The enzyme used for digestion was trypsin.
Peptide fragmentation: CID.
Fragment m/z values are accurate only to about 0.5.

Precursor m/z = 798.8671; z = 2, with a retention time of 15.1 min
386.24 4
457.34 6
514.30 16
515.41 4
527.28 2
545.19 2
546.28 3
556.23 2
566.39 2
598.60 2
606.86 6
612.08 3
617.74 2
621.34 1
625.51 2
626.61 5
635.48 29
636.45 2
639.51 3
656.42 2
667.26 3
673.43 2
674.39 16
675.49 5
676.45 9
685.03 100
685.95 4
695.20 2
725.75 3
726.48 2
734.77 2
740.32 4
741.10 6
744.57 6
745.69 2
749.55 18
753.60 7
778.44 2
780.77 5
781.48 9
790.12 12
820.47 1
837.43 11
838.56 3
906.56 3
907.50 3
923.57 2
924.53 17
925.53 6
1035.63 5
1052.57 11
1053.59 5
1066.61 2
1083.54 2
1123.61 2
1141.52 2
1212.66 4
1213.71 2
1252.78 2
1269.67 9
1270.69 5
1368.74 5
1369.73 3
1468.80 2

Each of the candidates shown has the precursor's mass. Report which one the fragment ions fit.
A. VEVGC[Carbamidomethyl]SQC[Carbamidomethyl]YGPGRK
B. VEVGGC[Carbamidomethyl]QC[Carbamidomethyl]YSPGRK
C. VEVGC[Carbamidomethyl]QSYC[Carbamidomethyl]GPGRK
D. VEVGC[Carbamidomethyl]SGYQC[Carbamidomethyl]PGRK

Answer: C
Matched ions (b and y): 14 for A, 10 for B, 18 for C and 13 for D.

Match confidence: near certain, 99%
Annotation: 457.34 is y4, 514.30 is y5, 515.41 is y5 13C, 527.28 is b5-H2O, 606.86 is y10++, 635.48 is y11++, 673.43 is b6, 674.39 is y6, 675.49 is y6 13C, 685.03 is y12++, 749.55 is y13++, 790.12 is prec-H2O++, 837.43 is y7, 838.56 is y7 13C, 924.53 is y8, 925.53 is y8 13C, 1052.57 is y9, 1053.59 is y9 13C, 1083.54 is b9, 1212.66 is y10, 1213.71 is y10 13C, 1269.67 is y11, 1270.69 is y11 13C, 1368.74 is y12, 1369.73 is y12 13C